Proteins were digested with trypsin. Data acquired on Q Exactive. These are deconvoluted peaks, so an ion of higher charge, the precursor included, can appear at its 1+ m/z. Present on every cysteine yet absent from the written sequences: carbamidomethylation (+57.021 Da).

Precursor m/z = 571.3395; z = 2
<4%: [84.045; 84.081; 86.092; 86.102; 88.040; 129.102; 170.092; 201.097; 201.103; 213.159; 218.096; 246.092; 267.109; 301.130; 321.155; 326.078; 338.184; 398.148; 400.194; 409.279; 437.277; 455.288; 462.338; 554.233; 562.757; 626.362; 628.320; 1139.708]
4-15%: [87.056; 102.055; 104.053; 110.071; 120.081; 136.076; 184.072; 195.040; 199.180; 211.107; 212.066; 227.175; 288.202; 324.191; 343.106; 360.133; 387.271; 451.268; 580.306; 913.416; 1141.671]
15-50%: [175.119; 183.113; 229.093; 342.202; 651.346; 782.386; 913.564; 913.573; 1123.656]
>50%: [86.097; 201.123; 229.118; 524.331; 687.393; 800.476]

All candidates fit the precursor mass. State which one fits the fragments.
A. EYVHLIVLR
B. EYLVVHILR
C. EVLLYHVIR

C (EVLLYHVIR). The b and y ion matches total 3 for A, 2 for B and 10 for C.

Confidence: 0.99
Explained peaks: Imm-E-H2O at 84.045, Imm-L/I at 86.097, a1+ at 102.055, Imm-H at 110.071, Imm-Y at 136.076, y1+ at 175.119, internal LL-CO at 199.180, a2+ at 201.123, b2-H2O+ at 211.107, internal VL at 213.159, internal LL at 227.175, b2+ at 229.118, y2+ at 288.202, internal YH at 301.130, b3-H2O+ at 324.191, b3+ at 342.202, y3+ at 387.271, b4-H2O+ at 437.277, b4+ at 455.288, y4+ at 524.331, y5+ at 687.393, y6+ at 800.476, y7+ at 913.564, precursor+ at 1141.671